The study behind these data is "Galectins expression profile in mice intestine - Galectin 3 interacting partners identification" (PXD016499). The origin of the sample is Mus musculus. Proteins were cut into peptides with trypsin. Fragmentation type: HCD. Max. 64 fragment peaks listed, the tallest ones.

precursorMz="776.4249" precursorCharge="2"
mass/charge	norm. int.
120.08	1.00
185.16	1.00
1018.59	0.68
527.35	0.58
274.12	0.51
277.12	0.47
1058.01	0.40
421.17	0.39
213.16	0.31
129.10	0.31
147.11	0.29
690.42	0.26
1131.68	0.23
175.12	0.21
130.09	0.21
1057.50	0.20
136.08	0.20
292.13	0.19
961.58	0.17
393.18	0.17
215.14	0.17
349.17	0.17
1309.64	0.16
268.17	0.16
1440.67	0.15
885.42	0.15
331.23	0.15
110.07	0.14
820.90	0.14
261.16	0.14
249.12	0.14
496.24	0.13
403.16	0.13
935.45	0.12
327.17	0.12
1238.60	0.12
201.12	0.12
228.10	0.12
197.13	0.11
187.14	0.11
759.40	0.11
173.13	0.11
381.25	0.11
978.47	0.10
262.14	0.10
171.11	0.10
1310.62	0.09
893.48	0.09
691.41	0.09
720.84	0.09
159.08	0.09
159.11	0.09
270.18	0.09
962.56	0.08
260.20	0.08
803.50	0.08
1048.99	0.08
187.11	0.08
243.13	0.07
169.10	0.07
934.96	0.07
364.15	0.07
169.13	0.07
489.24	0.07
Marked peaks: y1 +K (147.11), y2 +I (260.20), y3 +A (331.23), y5 +PV (527.35), y6 +Y (690.42), y7 +I (803.50), y9 +GT (961.58), y10 +G (1018.59), y11 +I (1131.68), b3 +GSF (292.13), b4 +E (421.17), y1-H2O (129.10), y1-NH3 (130.09), b3-H2O (274.12), b4-H2O (403.16), a4 (393.18), internal GT (159.08), internal PV-CO (169.13), internal IG (171.11), internal TI-CO (187.14), internal PV (197.13), internal TI (215.14), internal EI (243.13), internal FE-CO (249.12), internal PVA (268.17), internal FE (277.12), internal SFE (364.15), internal PVAI (381.25), imm(F) (120.08), imm(Y) (136.08)
Matches: {"GSFEIGGTIYPVAIK": 0.99}
Modified residues: none
Molecular formula: C73H114N16O21
Precursor error: +0.5 ppm
Matched intensity: 58%
Bonds covered: 10 of 14
Taxon: Mus musculus
Neutral mass: 1550.835 Da
Order not shown by the fragments: G1-F3, G7-T8, P11-V12